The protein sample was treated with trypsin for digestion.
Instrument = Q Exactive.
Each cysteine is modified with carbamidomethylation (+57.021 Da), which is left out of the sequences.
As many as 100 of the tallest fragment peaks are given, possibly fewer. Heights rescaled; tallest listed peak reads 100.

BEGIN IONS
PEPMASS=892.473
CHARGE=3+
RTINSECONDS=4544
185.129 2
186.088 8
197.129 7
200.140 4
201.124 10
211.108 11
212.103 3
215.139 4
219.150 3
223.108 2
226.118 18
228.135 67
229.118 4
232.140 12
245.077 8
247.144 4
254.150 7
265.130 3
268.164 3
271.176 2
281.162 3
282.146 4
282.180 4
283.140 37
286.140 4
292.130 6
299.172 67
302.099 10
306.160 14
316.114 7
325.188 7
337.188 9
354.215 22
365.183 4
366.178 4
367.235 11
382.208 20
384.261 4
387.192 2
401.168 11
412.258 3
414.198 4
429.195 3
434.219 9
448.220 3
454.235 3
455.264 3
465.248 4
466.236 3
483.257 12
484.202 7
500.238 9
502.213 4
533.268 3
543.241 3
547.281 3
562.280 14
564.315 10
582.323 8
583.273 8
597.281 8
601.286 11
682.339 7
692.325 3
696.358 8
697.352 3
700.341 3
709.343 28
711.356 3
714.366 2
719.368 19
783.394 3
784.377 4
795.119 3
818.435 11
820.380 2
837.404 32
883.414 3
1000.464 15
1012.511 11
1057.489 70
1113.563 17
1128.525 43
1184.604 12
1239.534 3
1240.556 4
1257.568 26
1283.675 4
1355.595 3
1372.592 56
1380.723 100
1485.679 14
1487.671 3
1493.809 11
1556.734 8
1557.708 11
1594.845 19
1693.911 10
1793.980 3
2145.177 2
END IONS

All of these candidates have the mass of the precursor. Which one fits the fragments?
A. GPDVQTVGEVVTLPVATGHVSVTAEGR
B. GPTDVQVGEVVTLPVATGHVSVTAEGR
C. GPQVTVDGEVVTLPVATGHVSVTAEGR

Select C (GPQVTVDGEVVTLPVATGHVSVTAEGR).

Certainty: 99%
Matched peaks:
* 1380.723 = y14+
* 283.140 = b3+
* 354.215 = a4+
* 382.208 = b4+
* 1594.845 = y16+
* 719.368 = y7+
* 1113.563 = y11+
* 483.257 = b5+
* 232.140 = y2+
* 1184.604 = y12+
* 401.168 = VDGE internal
* 1012.511 = y10+
* 818.435 = y8+
* 1493.809 = y15+
* 564.315 = b6-H2O+
* 1693.911 = y17+
* 302.099 = DGE internal
* 582.323 = b6+
* 325.188 = PQV internal
* 286.140 = GEV internal
* 465.248 = b5-H2O+
* 365.183 = b4-NH3+
* 1283.675 = y13+
* 455.264 = a5+
* 533.268 = y5+
* 268.164 = PVA internal
* 697.352 = b7+
* 883.414 = b9+
* 265.130 = b3-H2O+
* 466.236 = b5-NH3+